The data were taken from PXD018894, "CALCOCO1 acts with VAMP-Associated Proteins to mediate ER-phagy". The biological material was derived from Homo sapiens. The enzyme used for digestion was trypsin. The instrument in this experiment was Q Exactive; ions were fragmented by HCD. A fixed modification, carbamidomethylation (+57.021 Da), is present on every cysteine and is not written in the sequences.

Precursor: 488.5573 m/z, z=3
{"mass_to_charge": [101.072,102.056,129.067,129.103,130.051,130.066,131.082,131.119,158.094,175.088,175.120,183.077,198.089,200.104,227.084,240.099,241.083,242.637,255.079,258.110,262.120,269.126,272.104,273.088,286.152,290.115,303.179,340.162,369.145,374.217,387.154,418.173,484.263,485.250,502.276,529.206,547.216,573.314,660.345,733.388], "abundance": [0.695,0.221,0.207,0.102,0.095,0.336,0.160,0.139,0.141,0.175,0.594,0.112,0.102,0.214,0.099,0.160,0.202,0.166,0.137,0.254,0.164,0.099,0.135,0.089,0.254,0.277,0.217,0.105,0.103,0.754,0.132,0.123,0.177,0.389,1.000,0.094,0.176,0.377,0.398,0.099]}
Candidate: SW[Oxidation]QEEQSAQAQR
Estimated probability: 0.75
Competing matches: n/a
Measured neutral mass: 1462.650 Da
Labelled peaks: 175.120 (y1); 303.179 (y2); 374.217 (y3); 502.276 (y4); 573.314 (y5); 660.345 (y6); 290.115 (b2); 418.173 (b3); 547.216 (b4); 158.094 (y1-NH3); 286.152 (y2-NH3); 484.263 (y4-H2O); 485.250 (y4-NH3); 272.104 (b2-H2O); 529.206 (b4-H2O); 262.120 (a2); 200.104 (int(AQ)); 240.099 (int(QE-H2O)); 258.110 (int(QE)); 369.145 (int(QEE-H2O)); 387.154 (int(QEE)); 101.072 (imm(Q)); 102.056 (imm(E))